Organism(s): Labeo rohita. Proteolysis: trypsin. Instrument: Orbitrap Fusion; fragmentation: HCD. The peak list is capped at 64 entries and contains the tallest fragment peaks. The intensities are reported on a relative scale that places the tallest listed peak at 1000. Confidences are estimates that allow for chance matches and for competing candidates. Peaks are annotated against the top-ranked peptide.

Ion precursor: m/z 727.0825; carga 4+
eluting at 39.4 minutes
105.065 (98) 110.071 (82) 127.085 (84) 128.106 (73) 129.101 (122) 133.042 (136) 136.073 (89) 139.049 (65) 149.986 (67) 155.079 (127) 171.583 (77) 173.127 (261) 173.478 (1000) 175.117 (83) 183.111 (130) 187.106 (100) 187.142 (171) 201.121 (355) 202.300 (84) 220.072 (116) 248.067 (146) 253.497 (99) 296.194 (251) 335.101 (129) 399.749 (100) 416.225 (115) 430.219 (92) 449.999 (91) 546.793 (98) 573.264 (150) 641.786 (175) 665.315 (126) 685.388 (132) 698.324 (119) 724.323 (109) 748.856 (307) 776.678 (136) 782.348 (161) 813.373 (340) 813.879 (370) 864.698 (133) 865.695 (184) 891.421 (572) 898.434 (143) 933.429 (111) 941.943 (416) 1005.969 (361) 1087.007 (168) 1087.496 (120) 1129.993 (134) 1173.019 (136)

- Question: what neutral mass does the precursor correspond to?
  2904.301 Da, calculated as (m/z − 1.00728) × 4.

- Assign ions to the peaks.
  175.117 y_1, 573.264 y_9++, 641.786 y_10++, 748.856 y_12++, 813.373 y_13++, 891.421 y_15++, 941.943 y_16++, 1005.969 y_17++, 724.323 y_18+++, 1173.019 y_20++, 782.348 y_20+++, 864.698 y_22+++, 201.121 b_2, 933.429 y_16-NH3++, 183.111 b_2-H2O, 296.194 b_3-H2O, 173.127 a_2, 220.072 internal SC(+57.02)-CO, 248.067 internal SC(+57.02), 335.101 internal SC(+57.02)S, 110.071 H immonium, 133.042 C(cam) immonium, 813.879 y_13++ isotope

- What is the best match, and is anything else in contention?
  1. VTLSC(+57.02)SSC(+57.02)QTGVETIHGQQQEDRER | confident

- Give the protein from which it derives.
  EMILIN-1-like protein (ROHU_027317, A0A498LDT5), residues 212 to 236 (not unique: other genes encoding it, 1).

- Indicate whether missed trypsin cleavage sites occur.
  Yes: after R23 (1 in all).

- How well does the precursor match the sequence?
  The mass error is -2.8 ppm, as the calculated m/z is 727.0845.